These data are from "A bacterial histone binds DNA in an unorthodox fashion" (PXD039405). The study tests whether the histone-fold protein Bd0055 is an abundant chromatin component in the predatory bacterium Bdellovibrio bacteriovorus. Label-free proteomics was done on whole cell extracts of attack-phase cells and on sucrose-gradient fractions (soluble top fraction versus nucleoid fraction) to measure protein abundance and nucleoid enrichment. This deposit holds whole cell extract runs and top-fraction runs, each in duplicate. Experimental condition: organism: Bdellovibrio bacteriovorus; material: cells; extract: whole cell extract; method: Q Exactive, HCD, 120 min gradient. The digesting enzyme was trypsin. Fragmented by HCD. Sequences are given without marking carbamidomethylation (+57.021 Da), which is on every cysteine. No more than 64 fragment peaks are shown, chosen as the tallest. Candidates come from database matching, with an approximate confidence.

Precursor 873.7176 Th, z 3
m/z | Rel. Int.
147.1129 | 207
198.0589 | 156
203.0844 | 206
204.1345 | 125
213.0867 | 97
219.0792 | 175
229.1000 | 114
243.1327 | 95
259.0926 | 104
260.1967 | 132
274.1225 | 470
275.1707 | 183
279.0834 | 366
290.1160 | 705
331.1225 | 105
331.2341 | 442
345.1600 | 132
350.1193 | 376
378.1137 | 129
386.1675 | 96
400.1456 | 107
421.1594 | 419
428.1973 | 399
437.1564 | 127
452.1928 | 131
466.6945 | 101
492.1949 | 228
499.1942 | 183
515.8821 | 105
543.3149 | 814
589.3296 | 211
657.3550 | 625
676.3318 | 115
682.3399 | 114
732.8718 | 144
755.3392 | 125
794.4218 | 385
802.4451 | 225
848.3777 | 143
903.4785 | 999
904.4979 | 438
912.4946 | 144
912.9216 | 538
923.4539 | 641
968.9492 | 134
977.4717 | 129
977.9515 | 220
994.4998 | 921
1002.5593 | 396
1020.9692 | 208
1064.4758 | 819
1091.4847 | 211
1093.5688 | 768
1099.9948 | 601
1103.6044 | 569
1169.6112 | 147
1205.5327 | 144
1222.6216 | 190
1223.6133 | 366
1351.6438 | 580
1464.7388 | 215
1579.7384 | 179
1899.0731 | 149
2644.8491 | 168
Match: AAMM(+15.99)ASSEGGMDIEEVAEHNPDAIK (55%); alternatively AAM(+15.99)MASSEGGMDIEEVAEHNPDAIK (45%)
These differ only in where the modification sits.
Protein: Succinate--CoA ligase [ADP-forming] subunit beta (sucC, Q6MGW1)
Residues: 121-145
Species: Bdellovibrio bacteriovorus
Measured neutral mass: 2618.131 Da
Annotated peaks for the leading candidate:
147.11: y_1
203.08: AM internal
213.09: PD internal
219.08: M(+15.99)A internal
243.13: IE internal
259.09: EE internal
260.20: y_2
274.12: b_3
279.08: MM(+15.99) internal
331.12: SEGG internal
331.23: y_3
350.12: AMM(+15.99) internal
421.16: b_4
428.20: b_5-CH4SO
437.16: MM(+15.99)AS internal
452.19: AEHN internal
492.19: b_5
543.31: y_5
657.36: y_6
676.33: y_12 2+
732.87: y_13 2+
794.42: y_7
912.92: y_17 2+
923.45: y_8
968.95: y_18-NH3 2+
977.47: y_9-NH3
994.50: y_9
1020.97: y_19 2+
1064.48: y_20 2+
1091.48: y_21-NH3 2+
1093.57: y_10
1099.99: y_21 2+
1222.62: y_11
1351.64: y_12
1464.74: y_13
1579.74: y_14